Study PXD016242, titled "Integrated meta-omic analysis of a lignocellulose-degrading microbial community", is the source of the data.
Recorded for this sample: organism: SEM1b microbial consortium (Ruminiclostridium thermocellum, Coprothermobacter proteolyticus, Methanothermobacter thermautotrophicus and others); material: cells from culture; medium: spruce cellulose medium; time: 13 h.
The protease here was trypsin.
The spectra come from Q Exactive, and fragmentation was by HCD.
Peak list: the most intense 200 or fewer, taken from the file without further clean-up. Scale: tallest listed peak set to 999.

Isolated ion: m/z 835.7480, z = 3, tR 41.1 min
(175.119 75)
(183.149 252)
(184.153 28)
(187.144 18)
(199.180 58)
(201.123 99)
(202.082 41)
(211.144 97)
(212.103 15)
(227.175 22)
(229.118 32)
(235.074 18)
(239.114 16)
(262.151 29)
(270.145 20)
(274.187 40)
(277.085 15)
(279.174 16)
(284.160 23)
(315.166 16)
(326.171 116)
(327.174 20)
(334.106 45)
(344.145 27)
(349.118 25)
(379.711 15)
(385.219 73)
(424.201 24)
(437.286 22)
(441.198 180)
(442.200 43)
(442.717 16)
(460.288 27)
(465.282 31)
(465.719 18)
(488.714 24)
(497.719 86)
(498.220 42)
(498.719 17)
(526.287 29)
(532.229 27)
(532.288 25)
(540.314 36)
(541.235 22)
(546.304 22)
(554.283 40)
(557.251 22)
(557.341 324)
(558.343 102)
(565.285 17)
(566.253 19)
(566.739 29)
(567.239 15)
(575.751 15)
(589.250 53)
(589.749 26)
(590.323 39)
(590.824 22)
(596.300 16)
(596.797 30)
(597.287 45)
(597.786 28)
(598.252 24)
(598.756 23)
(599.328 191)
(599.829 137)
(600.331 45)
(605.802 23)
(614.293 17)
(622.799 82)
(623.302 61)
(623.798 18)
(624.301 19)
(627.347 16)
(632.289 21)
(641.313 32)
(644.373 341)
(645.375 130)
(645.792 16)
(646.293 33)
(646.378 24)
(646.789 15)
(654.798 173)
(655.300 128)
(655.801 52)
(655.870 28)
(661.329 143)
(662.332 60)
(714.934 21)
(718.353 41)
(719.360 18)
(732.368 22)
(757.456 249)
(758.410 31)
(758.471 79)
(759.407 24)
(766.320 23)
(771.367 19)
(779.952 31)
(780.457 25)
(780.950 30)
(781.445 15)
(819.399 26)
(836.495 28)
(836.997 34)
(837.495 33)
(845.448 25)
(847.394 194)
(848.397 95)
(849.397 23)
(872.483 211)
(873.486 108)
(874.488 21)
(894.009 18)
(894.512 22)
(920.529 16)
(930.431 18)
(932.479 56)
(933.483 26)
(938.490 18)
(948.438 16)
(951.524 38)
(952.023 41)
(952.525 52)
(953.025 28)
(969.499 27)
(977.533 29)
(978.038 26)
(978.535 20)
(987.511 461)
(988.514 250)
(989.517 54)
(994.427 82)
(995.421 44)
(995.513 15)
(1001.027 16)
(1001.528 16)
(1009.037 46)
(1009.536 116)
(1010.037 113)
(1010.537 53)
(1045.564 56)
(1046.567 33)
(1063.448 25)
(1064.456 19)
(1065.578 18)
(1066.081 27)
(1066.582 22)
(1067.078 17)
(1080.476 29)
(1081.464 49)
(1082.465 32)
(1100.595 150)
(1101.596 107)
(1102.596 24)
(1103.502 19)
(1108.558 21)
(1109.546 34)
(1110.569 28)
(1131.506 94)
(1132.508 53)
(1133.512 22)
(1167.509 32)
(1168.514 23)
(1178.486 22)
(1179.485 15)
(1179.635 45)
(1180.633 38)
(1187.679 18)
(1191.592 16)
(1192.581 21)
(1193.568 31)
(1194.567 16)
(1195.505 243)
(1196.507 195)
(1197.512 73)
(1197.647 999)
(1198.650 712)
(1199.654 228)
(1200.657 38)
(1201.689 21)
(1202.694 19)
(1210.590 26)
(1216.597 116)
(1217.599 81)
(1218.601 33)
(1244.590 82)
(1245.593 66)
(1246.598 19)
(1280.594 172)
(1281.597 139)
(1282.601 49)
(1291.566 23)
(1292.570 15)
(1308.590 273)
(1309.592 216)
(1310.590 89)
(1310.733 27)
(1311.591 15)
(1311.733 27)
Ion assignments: 175.119: y1, 183.149: int LP-CO, 184.153: int LP-CO M+1, 201.123: a2, 202.082: int SN, 211.144: int LP, 229.118: b2, 235.074: int M(ox)S, 274.187: y2, 277.085: int EM(ox), 279.174: y5²⁺, 284.160: int PSV, 315.166: int SNL, 326.171: int PID, 327.174: int PID M+1, 334.106: int GEM(ox), 344.145: int IDD, 349.118: int M(ox)SN, 385.219: b3, 424.201: b7²⁺, 441.198: int PIDD, 442.200: int PIDD M+1, 460.288: y4, 488.714: b8-H2O²⁺, 497.719: b8²⁺, 498.220: b8²⁺ M+1, 498.719: b8²⁺ M+2, 532.229: b9-H2O²⁺, 532.288: b4, 540.314: y5-NH3, 541.235: b9²⁺, 546.304: int IRFE, 554.283: int PIDDL, 557.341: y5, 558.343: y5 M+1, 589.250: b10-H2O²⁺, 589.749: b10-H2O²⁺ M+1, 590.323: y11-H2O²⁺, 590.824: y11-H2O²⁺ M+1, 598.252: b10²⁺, 598.756: b10²⁺ M+1, 599.328: y11²⁺, 599.829: y11²⁺ M+1, 600.331: y11²⁺ M+2, 627.347: y6-NH3, 641.313: int PIDDLS, 644.373: y6, 645.375: y6 M+1, 645.792: b11-H2O²⁺, 646.378: y6 M+2, 654.798: b11²⁺, 655.300: b11²⁺ M+1, 655.801: b11²⁺ M+2, 655.870: y12²⁺, 661.329: b5, 662.332: b5 M+1, 718.353: b6, 719.360: b6 M+1, 757.456: y7, 819.399: a7, 847.394: b7, 848.397: b7 M+1, 849.397: b7 M+2, 872.483: y8, 873.486: y8 M+1, 874.488: y8 M+2, 930.431: b8-CH4SO, 969.499: y9-H2O, 987.511: y9, 988.514: y9 M+1, 989.517: y9 M+2, 994.427: b8, 1063.448: b9-H2O, 1064.456: b9-H2O M+1, 1081.464: b9, 1082.465: b9 M+1, 1100.595: y10, 1101.596: y10 M+1, 1102.596: y10 M+2, 1131.506: b10-CH4SO, 1132.508: b10-CH4SO M+1, 1133.512: b10-CH4SO M+2, 1167.509: a10, 1168.514: a10 M+1, 1178.486: b10-NH3, 1179.485: b10-NH3 M+1, 1179.635: y11-H2O, 1180.633: y11-H2O M+1, 1195.505: b10, 1196.507: b10 M+1, 1197.512: b10 M+2, 1197.647: y11, 1198.650: y11 M+1, 1199.654: y11 M+2, 1200.657: y11 M+3, 1244.590: b11-CH4SO, 1245.593: b11-CH4SO M+1, 1246.598: b11-CH4SO M+2, 1280.594: a11, 1281.597: a11 M+1, 1282.601: a11 M+2, 1291.566: b11-NH3, 1292.570: b11-NH3 M+1, 1308.590: b11, 1309.592: b11 M+1, 1310.590: b11 M+2, 1310.733: y12, 1311.591: b11 M+3, 1311.733: y12 M+1
Leading candidate: DIRFEGEM(ox)SNLPIDDLSPSVVR [99%]
PTMs: oxidation on M8; Elemental formula: C107H173N29O38S; Calculated monoisotopic mass: 2504.2217 Da; Mass error: +0.2 ppm; Bonds covered: 19 of 21; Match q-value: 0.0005